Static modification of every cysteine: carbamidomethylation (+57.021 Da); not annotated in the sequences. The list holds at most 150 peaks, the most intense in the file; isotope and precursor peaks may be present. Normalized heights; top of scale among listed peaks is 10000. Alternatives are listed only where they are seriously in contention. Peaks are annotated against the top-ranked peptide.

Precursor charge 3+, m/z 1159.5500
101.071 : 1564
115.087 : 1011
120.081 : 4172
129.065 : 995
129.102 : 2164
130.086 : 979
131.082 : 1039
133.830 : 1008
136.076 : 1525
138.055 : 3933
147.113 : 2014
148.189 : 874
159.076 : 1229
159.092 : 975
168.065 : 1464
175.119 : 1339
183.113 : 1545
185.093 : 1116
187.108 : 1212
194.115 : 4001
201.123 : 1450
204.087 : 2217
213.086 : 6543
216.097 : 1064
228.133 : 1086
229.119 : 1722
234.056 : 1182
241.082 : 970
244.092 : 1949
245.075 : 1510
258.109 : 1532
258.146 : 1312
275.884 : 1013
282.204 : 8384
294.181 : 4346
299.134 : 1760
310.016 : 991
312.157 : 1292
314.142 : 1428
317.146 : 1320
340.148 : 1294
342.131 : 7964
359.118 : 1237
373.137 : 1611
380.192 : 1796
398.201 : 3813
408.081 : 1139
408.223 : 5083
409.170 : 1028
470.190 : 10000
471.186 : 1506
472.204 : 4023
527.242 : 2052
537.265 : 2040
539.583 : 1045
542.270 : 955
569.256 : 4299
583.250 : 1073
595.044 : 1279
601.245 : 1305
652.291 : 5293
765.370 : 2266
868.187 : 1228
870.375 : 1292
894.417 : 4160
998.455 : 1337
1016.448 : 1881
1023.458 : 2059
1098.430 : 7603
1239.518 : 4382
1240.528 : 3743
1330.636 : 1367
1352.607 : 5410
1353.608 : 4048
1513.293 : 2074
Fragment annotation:
147.113,y1
294.181,y2
408.223,y3
537.265,y4
652.291,y5
765.370,y6
894.417,y7
1023.458,y8
1239.518,y10
1352.607,y11
159.076,b2
216.097,b3
317.146,b4
1016.448,b10
129.102,y1-H2O
130.086,y1-NH3
299.134,b4-H2O
398.201,b5-H2O
527.242,b6-H2O
870.375,b9-H2O
131.082,a2
258.146,int GTV
314.142,int QAN
359.118,int DDQ
373.137,int DEQ
470.190,int PDEQ
472.204,int LDDQ
569.256,int PDEQV
101.071,immonium Q
120.081,immonium F
1240.528,y10 isotope
1353.608,y11 isotope
Likeliest peptide: SAGTVELDDQIQANLPDEQVLSEEEIDENFK selected as M+1, probability 0.90
Formula: C147H231N37O60; Theoretical neutral mass: 3474.6162 Da; Matched intensity: 52%; Bonds covered: 14 of 30; Organism: Homo sapiens; Observed mass: 3475.628 Da (M+1 peak)

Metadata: The sample analysed here came from Homo sapiens. Sample conditions: material: peripheral blood mononuclear cells; treatment: untreated control; extract: cytoplasmic proteins; method: LC-MS/MS, Q Exactive. Digestion enzyme: trypsin. Fragmentation type: HCD.